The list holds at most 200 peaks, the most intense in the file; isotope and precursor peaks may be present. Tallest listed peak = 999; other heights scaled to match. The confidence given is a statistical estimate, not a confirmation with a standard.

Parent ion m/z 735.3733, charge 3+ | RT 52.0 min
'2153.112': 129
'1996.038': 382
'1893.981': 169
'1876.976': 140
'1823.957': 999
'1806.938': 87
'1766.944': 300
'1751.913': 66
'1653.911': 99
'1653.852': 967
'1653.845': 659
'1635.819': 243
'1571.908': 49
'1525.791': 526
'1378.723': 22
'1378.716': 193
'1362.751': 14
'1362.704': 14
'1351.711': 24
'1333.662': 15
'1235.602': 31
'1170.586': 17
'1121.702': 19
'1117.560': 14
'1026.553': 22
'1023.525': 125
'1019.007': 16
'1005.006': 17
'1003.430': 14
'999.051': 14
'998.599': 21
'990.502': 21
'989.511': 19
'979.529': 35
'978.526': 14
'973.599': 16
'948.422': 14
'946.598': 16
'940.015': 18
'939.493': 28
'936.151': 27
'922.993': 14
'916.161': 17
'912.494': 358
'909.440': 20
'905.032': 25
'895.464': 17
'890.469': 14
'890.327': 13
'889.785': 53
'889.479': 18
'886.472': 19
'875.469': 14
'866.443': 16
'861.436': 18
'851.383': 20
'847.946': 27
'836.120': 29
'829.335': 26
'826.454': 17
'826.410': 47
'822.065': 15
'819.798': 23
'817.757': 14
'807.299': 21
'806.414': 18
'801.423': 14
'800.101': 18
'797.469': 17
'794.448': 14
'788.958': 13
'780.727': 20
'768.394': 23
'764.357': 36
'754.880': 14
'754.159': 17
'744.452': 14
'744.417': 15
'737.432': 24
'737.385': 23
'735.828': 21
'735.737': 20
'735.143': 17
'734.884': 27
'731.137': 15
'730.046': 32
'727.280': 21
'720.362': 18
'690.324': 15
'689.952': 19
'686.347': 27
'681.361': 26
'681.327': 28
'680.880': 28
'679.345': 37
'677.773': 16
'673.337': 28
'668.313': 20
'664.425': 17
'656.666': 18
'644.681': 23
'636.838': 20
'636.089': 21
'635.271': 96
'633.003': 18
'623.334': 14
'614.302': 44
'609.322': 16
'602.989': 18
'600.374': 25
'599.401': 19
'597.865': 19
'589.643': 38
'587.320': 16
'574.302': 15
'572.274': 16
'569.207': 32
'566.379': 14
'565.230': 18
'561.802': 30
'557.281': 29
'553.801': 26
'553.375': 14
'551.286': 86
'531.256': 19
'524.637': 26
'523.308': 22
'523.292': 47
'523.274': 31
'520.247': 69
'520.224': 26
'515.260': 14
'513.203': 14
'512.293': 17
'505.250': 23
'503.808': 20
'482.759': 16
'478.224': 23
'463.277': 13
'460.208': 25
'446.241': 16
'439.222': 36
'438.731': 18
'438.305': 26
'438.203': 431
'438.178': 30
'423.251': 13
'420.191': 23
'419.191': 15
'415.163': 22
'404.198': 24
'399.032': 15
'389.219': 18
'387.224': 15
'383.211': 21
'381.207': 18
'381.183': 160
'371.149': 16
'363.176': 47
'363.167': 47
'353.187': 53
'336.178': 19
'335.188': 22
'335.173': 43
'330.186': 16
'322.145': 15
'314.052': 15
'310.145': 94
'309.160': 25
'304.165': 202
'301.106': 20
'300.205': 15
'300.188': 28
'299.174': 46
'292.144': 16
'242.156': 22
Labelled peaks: 1823.957: y15+, 1653.845: y13+, 1525.791: y12+, 438.203: b5+, 1996.038: y17+, 912.494: y15++, 1766.944: y14+, 1635.819: y13-H2O+, 304.165: y2+, 1378.716: y11+, 381.183: b4+, 1876.976: y16-H2O+, 1023.525: y8+, 635.271: y5+, 310.145: b3+, 1806.938: y15-NH3+, 551.286: b6+, 520.247: y4+, 353.187: a4+, 523.292: a6+, 826.410: b8+, 363.167: b4-H2O+, 299.174: GLQ internal, 679.345: b7+, 561.802: y9++, 939.493: y16-NH3++, 681.361: y11-NH3++, 460.208: KDTD internal, 404.198: QFQ internal, 420.191: b5-H2O+, 989.511: y17-H2O++, 438.731: y7++, 419.191: y3+, 875.469: y14-NH3++, 754.880: y12-NH3++
Shortlist:
#1 [-17.0265]-QPTAGLQFQQVFLKDTDER - near certain, 99%
Modifications: cyclisation to pyroglutamate on the N-terminus | Elemental formula: C98H150N26O32 | Monoisotopic mass: 2203.0909 Da | Precursor mass error: +3.2 ppm | Explained intensity: 57% | Bonds covered: 14 of 18 | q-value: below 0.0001 | Observed mass: 2203.098 Da | Residues whose order the peaks leave open: Q1-P2, L13-K14, E18-R19

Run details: This sample is of Arabidopsis thaliana origin. The sample: material: seedlings; time: 10 days; extract: anti-GFP immunoprecipitation. Proteins were proteolysed with trypsin. Setup: timsTOF Pro, CID.